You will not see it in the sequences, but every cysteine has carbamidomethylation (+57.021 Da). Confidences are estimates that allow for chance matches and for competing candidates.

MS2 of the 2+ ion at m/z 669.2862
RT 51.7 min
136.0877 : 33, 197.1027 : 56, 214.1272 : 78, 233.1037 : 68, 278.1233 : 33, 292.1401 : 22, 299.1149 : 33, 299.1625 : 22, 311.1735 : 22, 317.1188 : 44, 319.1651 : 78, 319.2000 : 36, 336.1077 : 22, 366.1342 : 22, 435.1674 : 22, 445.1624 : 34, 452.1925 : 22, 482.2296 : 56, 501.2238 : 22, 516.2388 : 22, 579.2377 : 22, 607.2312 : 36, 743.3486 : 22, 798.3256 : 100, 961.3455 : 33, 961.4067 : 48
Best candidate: VNYYSDNYGDK
Conf.: high
Formula: C59H80N14O22 | Calculated monoisotopic mass: 1336.5572 Da | Intensity explained: 30% | Bonds covered: 4 of 10 | Measured neutral mass: 1336.558 Da | Order not shown by the fragments: V1-Y3, S5-N7, G9-K11
Peak labels: 319.17 [y3]; 482.23 [y4]; 579.24 [y5-NH3]; 798.33 [y7]; 961.41 [y8]

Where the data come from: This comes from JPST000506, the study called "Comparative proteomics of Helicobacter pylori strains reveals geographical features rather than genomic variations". Experimental condition: organism: Helicobacter pylori. Proteins were subjected to digestion with trypsin.